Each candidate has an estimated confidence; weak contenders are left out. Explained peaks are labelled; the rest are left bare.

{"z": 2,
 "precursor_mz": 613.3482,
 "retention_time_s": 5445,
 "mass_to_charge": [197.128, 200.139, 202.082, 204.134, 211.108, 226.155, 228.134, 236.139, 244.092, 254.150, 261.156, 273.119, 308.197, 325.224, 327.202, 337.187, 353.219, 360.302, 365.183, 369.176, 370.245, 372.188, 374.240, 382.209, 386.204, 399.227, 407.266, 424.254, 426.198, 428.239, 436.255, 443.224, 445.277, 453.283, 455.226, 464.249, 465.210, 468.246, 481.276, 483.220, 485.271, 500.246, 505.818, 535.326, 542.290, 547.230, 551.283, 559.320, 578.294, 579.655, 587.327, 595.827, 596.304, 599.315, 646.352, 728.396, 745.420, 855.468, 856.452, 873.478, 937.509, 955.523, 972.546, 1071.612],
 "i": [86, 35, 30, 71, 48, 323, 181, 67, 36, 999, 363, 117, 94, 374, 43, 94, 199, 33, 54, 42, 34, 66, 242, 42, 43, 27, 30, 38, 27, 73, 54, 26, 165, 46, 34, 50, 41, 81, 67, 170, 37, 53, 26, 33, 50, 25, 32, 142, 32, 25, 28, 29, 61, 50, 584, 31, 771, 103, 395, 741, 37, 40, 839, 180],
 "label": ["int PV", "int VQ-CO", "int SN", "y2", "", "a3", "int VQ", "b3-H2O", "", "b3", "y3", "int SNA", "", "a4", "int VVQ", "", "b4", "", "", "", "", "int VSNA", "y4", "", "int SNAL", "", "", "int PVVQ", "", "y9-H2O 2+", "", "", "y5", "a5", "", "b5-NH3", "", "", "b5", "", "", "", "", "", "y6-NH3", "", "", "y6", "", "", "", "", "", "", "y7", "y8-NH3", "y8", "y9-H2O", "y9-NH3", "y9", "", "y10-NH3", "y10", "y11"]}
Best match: GPVVQVSNALGGK - 99%
Elemental formula: C53H92N16O17; Monoisotopic mass: 1224.6826 Da; Mass error: -0.6 ppm; Share of listed intensity explained: 84%; Bonds covered: 10 of 12; Measured neutral mass: 1224.682 Da

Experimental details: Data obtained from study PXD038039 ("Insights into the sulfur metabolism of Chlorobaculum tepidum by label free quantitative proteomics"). organism=Chlorobaculum tepidum TLS. Experimental condition: material: whole cell lysate; time: 40 hours post incubation. The proteins had been digested by trypsin. Fragmentation = HCD.